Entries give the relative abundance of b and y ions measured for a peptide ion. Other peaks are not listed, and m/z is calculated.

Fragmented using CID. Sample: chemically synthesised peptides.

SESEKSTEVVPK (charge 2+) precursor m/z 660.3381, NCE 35
1076.51=1000 "b10"
552.30=760 "y10^2"
244.17=710 "y2"
759.42=360 "y7"
442.30=160 "y4"
878.37=160 "b8"
887.52=160 "y8"
977.44=160 "b9"
616.82=100 "y11^2"
343.23=90 "y3"
561.25=90 "b5"
1103.59=80 "y10"
648.28=70 "b6"
672.39=70 "y6"
217.08=50 "b2"
433.16=50 "b4"
444.26=50 "y8^2"
1016.56=50 "y9"
571.34=40 "y5"
304.11=30 "b3"
489.22=30 "b9^2"
508.78=30 "y9^2"
587.29=20 "b11^2"
1173.56=20 "b11"
538.76=10 "b10^2"
749.33=10 "b7"

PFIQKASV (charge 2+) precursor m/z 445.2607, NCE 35
645.39=1000 "y6"
245.13=558 "b2"
386.72=312 "b7^2"
532.31=262 "y5"
792.46=213 "y7"
404.25=164 "y4"
614.37=164 "b5"
772.44=164 "b7"
358.21=148 "b3"
205.12=115 "y2"
486.27=98 "b4"
685.40=98 "b6"
276.16=33 "y3"
343.21=33 "b6^2"
396.73=33 "y7^2"
323.20=16 "y6^2"

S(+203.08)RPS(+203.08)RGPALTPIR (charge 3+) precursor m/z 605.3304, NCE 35
820.44=1000 "b12^2"
684.39=420 "y11^2"
715.37=240 "b10^2"
824.50=240 "y8"
495.75=150 "b5^2"
767.48=140 "y7"
599.39=120 "y5"
524.26=90 "b6^2"
175.12=70 "y1"
447.22=70 "b2"
763.89=50 "b11^2"
243.66=30 "y4^2"
385.26=30 "y3"
572.78=30 "b7^2"
486.30=20 "y4"
490.80=20 "y9^2"
664.84=20 "b9^2"
670.42=20 "y6"
635.86=10 "y10^2"

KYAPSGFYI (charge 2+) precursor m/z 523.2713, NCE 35
683.34=1000 "y6"
751.38=980 "b7"
914.44=910 "b8"
363.20=780 "b3"
295.17=650 "y2"
457.72=630 "b8^2"
754.38=110 "y7"
292.17=80 "b2"
376.19=60 "b7^2"
547.29=60 "b5"
604.31=60 "b6"
442.23=40 "y3"
499.26=40 "y4"
460.26=30 "b4"
586.29=30 "y5"
274.15=20 "b5^2"

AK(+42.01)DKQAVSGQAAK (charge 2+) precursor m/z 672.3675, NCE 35
561.30=1000 "y6"
783.44=810 "b7"
731.40=610 "y8"
1102.59=480 "y11"
660.37=440 "y7"
859.46=400 "y9"
613.33=330 "b5"
987.56=310 "y10"
1197.62=280 "b12"
357.18=250 "b3"
551.80=250 "y11^2"
1126.59=240 "b11"
474.27=230 "y5"
684.37=220 "b6"
636.85=200 "y12^2"
563.80=180 "b11^2"
1055.55=170 "b10"
870.47=150 "b8"
242.15=140 "b2"
528.28=140 "b10^2"
289.19=110 "y3"
485.27=110 "b4"
494.28=110 "y10^2"
218.15=100 "y2"
417.25=80 "y4"
927.49=80 "b9"
464.25=60 "b9^2"
599.31=60 "b12^2"

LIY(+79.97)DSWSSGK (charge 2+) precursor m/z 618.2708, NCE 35
1009.37=1000 "y8"
561.73=350 "y9^2"
470.21=140 "b3"
766.34=140 "y7"
227.18=100 "b2"
651.31=100 "y6"
378.20=90 "y4"
585.23=90 "b4"
564.28=70 "y5"
291.17=40 "y3"
858.34=30 "b6"
1122.45=30 "y9"
505.19=20 "y8^2"
672.26=20 "b5"
1089.43=20 "b9"
204.13=10 "y2"

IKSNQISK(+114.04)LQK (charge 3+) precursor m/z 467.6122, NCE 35
717.43=1000 "y5"
571.32=620 "b5"
580.33=570 "y9^2"
644.37=570 "y10^2"
627.86=490 "b10^2"
329.22=410 "b3"
630.39=230 "y4"
388.26=220 "y3"
359.22=210 "y5^2"
563.83=200 "b9^2"
342.71=180 "b6^2"
684.40=170 "b6"
443.26=160 "b4"
415.76=130 "y6^2"
242.19=120 "b2"
286.16=120 "b5^2"
275.17=90 "y2"
507.29=90 "b8^2"
830.51=90 "y6"
386.22=80 "b7^2"
147.11=60 "y1"
479.79=40 "y7^2"
536.81=40 "y8^2"
771.44=40 "b7"
1013.57=30 "b8"
315.70=20 "y4^2"
222.13=10 "b4^2"

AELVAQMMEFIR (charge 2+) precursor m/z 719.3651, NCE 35
1025.49=1000 "y8"
695.35=680 "y5"
954.45=570 "y7"
826.40=500 "y6"
619.33=430 "y10^2"
435.27=420 "y3"
564.31=400 "y4"
314.17=350 "b3"
1263.61=310 "b11"
413.24=290 "b4"
1124.56=270 "y9"
743.38=250 "b7"
484.28=210 "b5"
1003.46=210 "b9"
1150.53=200 "b10"
288.20=170 "y2"
612.34=160 "b6"
874.42=130 "b8"
562.78=80 "y9^2"
683.85=80 "y11^2"
513.25=60 "y8^2"
1237.64=60 "y10"
477.73=20 "y7^2"

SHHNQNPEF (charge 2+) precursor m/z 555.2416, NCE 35
472.70=1000 "b8^2"
718.30=400 "b6"
392.18=310 "y3"
408.18=90 "b7^2"
604.26=80 "b5"
506.22=70 "y4"
359.65=30 "b6^2"
225.10=20 "b2"
362.16=20 "b3"
748.33=20 "y6"
885.38=20 "y7"
944.40=20 "b8"
295.13=10 "y2"
476.20=10 "b4"
815.35=10 "b7"

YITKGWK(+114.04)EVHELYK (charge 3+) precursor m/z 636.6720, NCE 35
816.43=1000 "y12^2"
701.86=260 "y10^2"
743.38=200 "b11^2"
881.45=200 "b13^2"
580.31=180 "y8^2"
765.91=170 "y11^2"
799.92=170 "b12^2"
872.97=160 "y13^2"
689.36=150 "y5"
917.47=120 "y7"
277.15=110 "b2"
788.43=100 "y6"
552.30=90 "y4"
610.33=80 "b9^2"
496.27=60 "b7^2"
345.18=50 "y5^2"
423.26=50 "y3"
673.35=50 "y9^2"
310.18=40 "y2"
394.72=40 "y6^2"
560.79=40 "b8^2"
678.86=40 "b10^2"
749.40=40 "b6"
378.20=30 "b3"
459.24=30 "y7^2"
506.30=20 "b4"
563.32=20 "b5"
1402.71=20 "y10"
991.54=10 "b7"
1120.58=10 "b8"
1159.61=10 "y8"
1219.65=10 "b9"

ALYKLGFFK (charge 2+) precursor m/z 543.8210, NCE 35
451.76=1000 "y7^2"
902.51=680 "y7"
611.36=650 "y5"
739.45=430 "y6"
498.27=320 "y4"
508.30=210 "y8^2"
940.53=120 "b8"
589.37=100 "b5"
793.46=100 "b7"
294.18=80 "y2"
185.13=70 "b2"
441.25=60 "y3"
348.19=50 "b3"
646.39=40 "b6"
370.23=30 "y6^2"
476.29=30 "b4"
249.64=10 "y4^2"
295.19=10 "b5^2"

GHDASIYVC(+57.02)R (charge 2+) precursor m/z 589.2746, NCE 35
983.46=1000 "y8"
597.28=700 "y4"
797.40=600 "y6"
868.43=530 "y7"
710.37=360 "y5"
581.27=260 "b6"
195.09=250 "b2"
310.11=230 "b3"
434.22=230 "y3"
335.15=200 "y2"
381.15=200 "b4"
744.33=180 "b7"
843.40=180 "b8"
468.18=160 "b5"
560.76=70 "y9^2"
1003.43=50 "b9"
175.12=20 "y1"
492.23=20 "y8^2"
502.22=20 "b9^2"